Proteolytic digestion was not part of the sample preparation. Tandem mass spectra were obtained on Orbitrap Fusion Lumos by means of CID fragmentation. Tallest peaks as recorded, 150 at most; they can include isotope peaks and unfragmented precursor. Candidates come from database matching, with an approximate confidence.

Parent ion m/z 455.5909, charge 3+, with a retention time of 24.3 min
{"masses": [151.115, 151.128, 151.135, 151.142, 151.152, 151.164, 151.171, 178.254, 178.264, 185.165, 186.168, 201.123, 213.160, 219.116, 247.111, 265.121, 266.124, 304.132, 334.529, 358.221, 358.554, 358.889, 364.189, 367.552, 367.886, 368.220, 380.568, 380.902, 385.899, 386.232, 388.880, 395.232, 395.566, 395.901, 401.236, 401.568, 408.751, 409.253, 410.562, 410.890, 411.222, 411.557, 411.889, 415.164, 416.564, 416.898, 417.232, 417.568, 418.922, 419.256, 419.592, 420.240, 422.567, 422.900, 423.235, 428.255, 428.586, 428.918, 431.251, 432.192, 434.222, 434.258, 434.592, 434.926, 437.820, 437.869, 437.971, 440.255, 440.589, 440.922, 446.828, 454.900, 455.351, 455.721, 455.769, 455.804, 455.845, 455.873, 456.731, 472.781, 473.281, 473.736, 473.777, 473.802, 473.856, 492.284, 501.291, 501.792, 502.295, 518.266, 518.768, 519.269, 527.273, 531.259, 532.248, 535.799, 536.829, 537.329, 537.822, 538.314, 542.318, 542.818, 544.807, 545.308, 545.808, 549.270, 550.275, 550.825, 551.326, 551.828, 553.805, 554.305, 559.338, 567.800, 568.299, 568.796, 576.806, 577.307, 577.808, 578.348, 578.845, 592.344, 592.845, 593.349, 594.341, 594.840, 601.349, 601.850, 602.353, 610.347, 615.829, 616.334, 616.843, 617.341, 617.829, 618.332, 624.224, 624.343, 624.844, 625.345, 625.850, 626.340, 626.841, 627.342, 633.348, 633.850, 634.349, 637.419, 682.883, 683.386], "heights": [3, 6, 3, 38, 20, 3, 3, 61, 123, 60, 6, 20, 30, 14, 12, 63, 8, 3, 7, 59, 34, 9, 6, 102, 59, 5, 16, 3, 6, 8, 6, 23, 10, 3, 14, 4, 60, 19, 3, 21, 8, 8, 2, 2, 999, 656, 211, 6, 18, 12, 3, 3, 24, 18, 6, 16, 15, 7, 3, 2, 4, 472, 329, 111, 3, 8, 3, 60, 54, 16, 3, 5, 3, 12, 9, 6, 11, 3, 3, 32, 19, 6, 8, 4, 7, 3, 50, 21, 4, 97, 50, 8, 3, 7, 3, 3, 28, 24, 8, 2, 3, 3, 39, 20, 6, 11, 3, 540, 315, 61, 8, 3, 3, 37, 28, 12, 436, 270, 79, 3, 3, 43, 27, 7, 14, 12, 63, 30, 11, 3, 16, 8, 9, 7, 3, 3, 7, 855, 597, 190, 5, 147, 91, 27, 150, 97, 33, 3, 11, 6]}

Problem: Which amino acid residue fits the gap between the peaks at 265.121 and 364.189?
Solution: Difference 99.068, in line with valine (V) (residue mass 99.068).

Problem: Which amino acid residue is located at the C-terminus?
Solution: V = valine.

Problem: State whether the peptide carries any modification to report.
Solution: Yes, modified as follows: oxidation on M11.

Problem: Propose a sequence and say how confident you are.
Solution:
* IVGRPRHQGVM(ox)V 99%

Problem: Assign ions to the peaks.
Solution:
185.17: a2
186.17: a2 isotope
201.12: y2-CH4SO
213.16: b2
247.11: y2-H2O
265.12: y2
266.12: int HQ
304.13: int GVM(ox)
364.19: y3
408.75: b7^2
409.25: b7^2 isotope
432.19: int QGVM(ox)
434.26: prec-CH4SO^3
434.59: prec-CH4SO^3 isotope
434.93: prec-CH4SO^3 2nd isotope
472.78: b8^2
473.28: b8^2 isotope
492.28: b9-H2O^2
501.29: b9^2
501.79: b9^2 isotope
502.30: b9^2 2nd isotope
532.25: y5-NH3
544.81: y10-CH4SO^2
545.31: y10-CH4SO^2 isotope
545.81: y10-CH4SO^2 2nd isotope
549.27: y5
550.28: y5 isotope
550.83: b10^2
551.33: b10^2 isotope
551.83: b10^2 2nd isotope
576.81: y10^2
577.31: y10^2 isotope
577.81: y10^2 2nd isotope
594.34: y11-CH4SO^2
594.84: y11-CH4SO^2 isotope
615.83: b11-NH3^2
616.33: b11-NH3^2 isotope
617.83: y11-NH3^2
618.33: y11-NH3^2 isotope
624.34: b11^2
624.84: b11^2 isotope
625.35: b11^2 2nd isotope
625.85: b11^2 3rd isotope
626.34: y11^2
626.84: y11^2 isotope
627.34: y11^2 2nd isotope
682.88: prec^2
683.39: prec^2 isotope

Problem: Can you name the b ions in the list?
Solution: b2, b7, b8, b9, b10 and b11.

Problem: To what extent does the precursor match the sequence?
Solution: Compared with the calculated m/z (455.5908), the error amounts to +0.1 ppm.

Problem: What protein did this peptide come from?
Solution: Actin, cytoplasmic 2 (ACTG1, P63261), residues 34 to 45; it is shared, with other genes numbering 5.

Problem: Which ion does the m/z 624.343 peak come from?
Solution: m/z 624.343 represents b11^2, namely the first 11 residues (IVGRPRHQGVM), charge 2+.